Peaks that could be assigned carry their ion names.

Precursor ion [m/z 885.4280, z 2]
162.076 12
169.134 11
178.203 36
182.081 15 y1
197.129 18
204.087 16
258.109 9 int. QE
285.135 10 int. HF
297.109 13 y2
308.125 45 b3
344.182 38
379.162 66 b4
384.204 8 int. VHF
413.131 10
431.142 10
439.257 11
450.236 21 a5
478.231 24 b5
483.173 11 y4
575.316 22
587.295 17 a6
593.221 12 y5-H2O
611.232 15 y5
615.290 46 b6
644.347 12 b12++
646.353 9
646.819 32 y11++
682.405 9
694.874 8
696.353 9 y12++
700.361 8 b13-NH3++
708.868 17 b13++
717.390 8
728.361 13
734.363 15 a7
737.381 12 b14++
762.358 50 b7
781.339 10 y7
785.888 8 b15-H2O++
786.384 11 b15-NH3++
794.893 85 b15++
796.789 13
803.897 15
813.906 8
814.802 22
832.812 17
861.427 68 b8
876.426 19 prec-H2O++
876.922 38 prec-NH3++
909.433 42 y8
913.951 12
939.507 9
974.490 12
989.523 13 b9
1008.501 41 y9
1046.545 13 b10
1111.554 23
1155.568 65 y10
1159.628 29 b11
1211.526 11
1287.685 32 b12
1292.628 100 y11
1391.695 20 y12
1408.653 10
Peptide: SGYAVHFVKGLQEGDY, firm, 99%
Calculated mass: 1768.8420 Da
Error: -0.3 ppm
Intensity explained: 74%
Bond coverage: 13 of 15
Protein: Fibronectin type III-like domain-containing protein (LOC112276721, A0A2K1IG41)
Location: 187-202
Order not fixed by the main ion series: S1-Y3

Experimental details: This sample is of Physcomitrium patens origin. Peptidomic mass spectrometry of the moss Physcomitrella patens was used to validate translation of small open reading frames predicted in long non-coding RNAs. Experimental condition: material: gametophore; extract: endogenous peptides. There was no protease digestion in this experiment. The peptide ions were fragmented by HCD; the mass spectrometer was Q Exactive HF.